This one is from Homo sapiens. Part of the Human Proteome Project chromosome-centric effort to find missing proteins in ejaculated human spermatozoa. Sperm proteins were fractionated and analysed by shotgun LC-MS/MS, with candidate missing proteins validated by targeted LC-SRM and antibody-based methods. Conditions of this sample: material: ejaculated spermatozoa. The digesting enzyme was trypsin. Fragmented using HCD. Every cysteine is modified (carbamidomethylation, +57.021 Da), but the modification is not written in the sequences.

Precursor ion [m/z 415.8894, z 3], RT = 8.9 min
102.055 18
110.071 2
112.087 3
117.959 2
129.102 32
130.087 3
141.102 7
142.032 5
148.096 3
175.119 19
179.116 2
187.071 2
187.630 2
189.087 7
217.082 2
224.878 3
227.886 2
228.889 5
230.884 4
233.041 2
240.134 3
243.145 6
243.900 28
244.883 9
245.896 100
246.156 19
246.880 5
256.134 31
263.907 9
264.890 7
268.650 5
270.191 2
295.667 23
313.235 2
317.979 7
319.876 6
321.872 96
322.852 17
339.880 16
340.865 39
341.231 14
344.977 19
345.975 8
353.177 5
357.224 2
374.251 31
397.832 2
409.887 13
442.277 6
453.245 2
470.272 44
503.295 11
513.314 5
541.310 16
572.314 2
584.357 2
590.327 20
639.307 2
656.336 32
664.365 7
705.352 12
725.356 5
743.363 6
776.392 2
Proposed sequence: RLAEADSEKAR [high]
Precursor error: -0.8 ppm | Bond coverage: 9 of 10 | From protein: Outer dense fiber protein 2 (ODF2, Q5BJF6) | Location: 296-306 | Observed mass: 1244.646 Da | Order not fixed by the main ion series: R1-L2
Interpreted peaks: b4 (470.272), b6 (656.336), y3 (374.251), y5^2 (295.667), y5 (590.327), y1 (175.119), y2 (246.156), E immonium (102.055), b5 (541.310), b3 (341.231), p-H2O^3 (409.887), y6 (705.352), y4 (503.295), y4-H2O^2 (243.145), a4 (442.277), b7 (743.363), a5 (513.314), b7-H2O (725.356), y6^2 (353.177), R-NH3 immonium (112.087), y3-NH3^2 (179.116), b4-NH3 (453.245), a3 (313.235), b2 (270.191), y3-NH3 (357.224), y7 (776.392), y5-H2O (572.314), b6-NH3 (639.307), y3^2 (187.630)